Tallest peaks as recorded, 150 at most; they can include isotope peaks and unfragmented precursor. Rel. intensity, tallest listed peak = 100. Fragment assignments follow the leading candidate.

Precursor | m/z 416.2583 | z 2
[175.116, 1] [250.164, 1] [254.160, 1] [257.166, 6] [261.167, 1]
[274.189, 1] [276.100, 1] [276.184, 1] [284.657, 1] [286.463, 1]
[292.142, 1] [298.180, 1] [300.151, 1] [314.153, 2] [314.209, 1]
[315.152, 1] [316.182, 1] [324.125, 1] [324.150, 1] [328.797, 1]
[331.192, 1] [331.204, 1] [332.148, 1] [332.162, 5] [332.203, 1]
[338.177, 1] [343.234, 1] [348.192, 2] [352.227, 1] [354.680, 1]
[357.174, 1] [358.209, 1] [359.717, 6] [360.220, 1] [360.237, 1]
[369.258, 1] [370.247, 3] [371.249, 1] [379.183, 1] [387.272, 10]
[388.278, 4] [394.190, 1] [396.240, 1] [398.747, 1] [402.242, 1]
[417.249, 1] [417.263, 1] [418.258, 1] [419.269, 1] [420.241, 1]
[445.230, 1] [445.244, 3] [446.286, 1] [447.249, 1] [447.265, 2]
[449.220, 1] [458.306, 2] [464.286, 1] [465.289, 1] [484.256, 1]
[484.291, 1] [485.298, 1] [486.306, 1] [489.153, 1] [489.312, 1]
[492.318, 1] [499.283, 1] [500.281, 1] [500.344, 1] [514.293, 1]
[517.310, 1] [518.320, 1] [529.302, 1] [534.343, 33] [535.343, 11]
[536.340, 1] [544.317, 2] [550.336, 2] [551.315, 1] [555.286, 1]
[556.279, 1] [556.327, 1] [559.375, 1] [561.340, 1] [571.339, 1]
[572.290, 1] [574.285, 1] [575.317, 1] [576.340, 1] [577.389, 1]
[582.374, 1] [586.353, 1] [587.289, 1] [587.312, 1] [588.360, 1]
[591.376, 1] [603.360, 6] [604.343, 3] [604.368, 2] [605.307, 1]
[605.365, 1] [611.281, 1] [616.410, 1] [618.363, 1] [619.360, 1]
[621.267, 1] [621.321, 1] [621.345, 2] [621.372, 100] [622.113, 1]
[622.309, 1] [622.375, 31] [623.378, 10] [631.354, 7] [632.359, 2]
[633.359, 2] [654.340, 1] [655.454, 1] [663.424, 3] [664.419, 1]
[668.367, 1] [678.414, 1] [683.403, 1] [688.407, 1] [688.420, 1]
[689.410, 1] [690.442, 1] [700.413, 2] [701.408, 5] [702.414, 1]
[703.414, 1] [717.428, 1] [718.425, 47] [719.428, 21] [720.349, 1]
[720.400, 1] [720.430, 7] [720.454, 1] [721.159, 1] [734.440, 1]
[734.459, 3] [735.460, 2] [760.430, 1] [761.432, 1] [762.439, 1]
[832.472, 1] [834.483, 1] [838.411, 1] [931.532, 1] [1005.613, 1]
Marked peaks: 175.116 (y1 +R), 274.189 (y2 +V), 387.272 (y3 +I), 534.343 (y4 +F), 621.372 (y5 +S), 718.425 (y6 +P), 359.717 (y6 2+), 298.180 (b3 +IPS), 445.244 (b4 +F), 369.258 (y3-H2O), 370.247 (y3-NH3), 517.310 (y4-NH3), 603.360 (y5-H2O), 604.343 (y5-NH3), 700.413 (y6-H2O), 417.249 (a4), 332.162 (internal PSF), 348.192 (internal SFI), 544.317 (internal PSFIV), 360.220 (y6 2+ 13C), 371.249 (y3-NH3 13C), 388.278 (y3 13C), 535.343 (y4 13C), 604.368 (y5-H2O 13C), 622.375 (y5 13C), 623.378 (y5 13C2), 719.428 (y6 13C), 720.430 (y6 13C2)
Rank 1: IPSFIVR
Estimated confidence: very strong
Mods: none
Calculated monoisotopic mass: 830.5014 Da
Precursor error: +0.7 ppm
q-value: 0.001

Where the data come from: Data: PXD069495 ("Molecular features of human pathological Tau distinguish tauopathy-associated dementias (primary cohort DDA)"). Source species: Homo sapiens. Sample conditions: material: cerebral cortex; clinical group: Alzheimer disease; extract: sarkosyl-insoluble fraction. Proteolytic enzyme: trypsin. Spectra from timsTOF Pro.